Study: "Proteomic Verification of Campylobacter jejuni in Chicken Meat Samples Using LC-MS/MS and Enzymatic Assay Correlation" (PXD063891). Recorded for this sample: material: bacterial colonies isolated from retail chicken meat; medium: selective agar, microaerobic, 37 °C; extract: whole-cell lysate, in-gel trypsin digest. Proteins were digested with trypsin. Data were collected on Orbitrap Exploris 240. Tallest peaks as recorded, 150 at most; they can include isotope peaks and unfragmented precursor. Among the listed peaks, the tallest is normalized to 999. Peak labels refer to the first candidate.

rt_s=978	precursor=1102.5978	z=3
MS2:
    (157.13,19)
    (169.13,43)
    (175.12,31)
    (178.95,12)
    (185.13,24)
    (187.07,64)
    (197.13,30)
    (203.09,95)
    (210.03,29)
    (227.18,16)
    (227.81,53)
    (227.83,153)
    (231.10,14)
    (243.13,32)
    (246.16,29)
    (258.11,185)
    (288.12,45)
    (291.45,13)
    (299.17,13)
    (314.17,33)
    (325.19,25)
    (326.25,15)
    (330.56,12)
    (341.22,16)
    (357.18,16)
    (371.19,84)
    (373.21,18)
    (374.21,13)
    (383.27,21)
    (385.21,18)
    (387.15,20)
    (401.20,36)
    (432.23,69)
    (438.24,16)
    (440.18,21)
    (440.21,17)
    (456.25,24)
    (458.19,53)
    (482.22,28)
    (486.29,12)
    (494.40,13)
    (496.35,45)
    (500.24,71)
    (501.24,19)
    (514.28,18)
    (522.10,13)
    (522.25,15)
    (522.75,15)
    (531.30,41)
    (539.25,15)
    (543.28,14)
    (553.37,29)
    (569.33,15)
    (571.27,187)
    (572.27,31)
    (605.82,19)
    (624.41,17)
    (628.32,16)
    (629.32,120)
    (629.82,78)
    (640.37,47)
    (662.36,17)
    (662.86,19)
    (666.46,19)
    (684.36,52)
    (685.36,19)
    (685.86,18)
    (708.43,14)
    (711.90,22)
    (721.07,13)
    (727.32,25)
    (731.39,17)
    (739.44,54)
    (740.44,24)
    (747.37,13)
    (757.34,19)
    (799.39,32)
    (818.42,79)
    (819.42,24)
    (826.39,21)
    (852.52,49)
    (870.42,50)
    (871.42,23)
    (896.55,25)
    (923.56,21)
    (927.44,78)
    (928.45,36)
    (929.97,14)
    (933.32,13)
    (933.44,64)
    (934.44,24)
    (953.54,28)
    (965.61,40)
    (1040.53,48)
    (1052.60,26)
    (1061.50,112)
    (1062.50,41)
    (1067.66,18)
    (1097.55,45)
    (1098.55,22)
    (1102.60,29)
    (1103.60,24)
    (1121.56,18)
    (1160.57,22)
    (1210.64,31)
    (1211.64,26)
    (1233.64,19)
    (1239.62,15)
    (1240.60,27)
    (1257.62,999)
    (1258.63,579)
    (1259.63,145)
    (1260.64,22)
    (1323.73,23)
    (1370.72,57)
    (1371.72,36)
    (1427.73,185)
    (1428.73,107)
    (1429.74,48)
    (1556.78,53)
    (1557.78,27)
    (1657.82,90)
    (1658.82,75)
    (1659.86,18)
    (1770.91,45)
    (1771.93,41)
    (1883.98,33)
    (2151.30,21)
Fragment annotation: 157.13 [int(AI-CO)]; 169.13 [int(PV-CO)]; 175.12 [y1+]; 185.13 [int(AI)]; 187.07 [b2+]; 197.13 [int(PV)]; 227.18 [int(LL)]; 231.10 [int(TE)]; 243.13 [int(IE)]; 246.16 [y2+]; 258.11 [b3+]; 288.12 [int(TEG)]; 299.17 [int(AGIG)]; 314.17 [int(AIE)]; 325.19 [int(PVQ)]; 326.25 [int(LLV)]; 341.22 [int(GIGL)]; 357.18 [int(IDAG)]; 371.19 [b4+]; 383.27 [int(GLLV)]; 385.21 [int(AAIE)]; 401.20 [y7-NH3++]; 432.23 [y3+]; 440.21 [int(PVQD)]; 482.22 [b5-H2O+]; 500.24 [b5+]; 501.24 [b5+ isotope]; 514.28 [y4-NH3+]; 522.25 [y9-H2O++]; 531.30 [y4+]; 543.28 [a6+]; 571.27 [b6+]; 572.27 [b6+ isotope]; 629.32 [y11++]; 629.82 [y11++ isotope]; 684.36 [b7+]; 685.36 [b7+ isotope]; 731.39 [y6+]; 799.39 [b8+]; 818.42 [y7+]; 819.42 [y7+ isotope]; 870.42 [b9+]; 871.42 [b9+ isotope]; 927.44 [b10+]; 928.45 [b10+ isotope]; 933.44 [y8+]; 934.44 [y8+ isotope]; 1040.53 [b11+]; 1061.50 [y9+]; 1062.50 [y9+ isotope]; 1097.55 [b12+]; 1098.55 [b12+ isotope]; 1102.60 [precursor+++]; 1160.57 [y10+]; 1210.64 [b13+]; 1211.64 [b13+ isotope]; 1239.62 [y11-H2O+]; 1240.60 [y11-NH3+]; 1257.62 [y11+]; 1258.63 [y11+ isotope]; 1259.63 [y11+ 2nd isotope]; 1260.64 [y11+ 3rd isotope]; 1323.73 [b14+]; 1370.72 [y12+]; 1371.72 [y12+ isotope]; 1427.73 [y13+]; 1428.73 [y13+ isotope]; 1429.74 [y13+ 2nd isotope]; 1556.78 [y14+]; 1557.78 [y14+ isotope]; 1657.82 [y15+]; 1658.82 [y15+ isotope]; 1770.91 [y16+]; 1883.98 [y17+]
Top hit: DAAIEAIDAGIGLLVIITEGIPVQDSAEVWAR, 99%
Mods: none
Theoretical neutral mass: 3304.7555 Da
Error: +4.9 ppm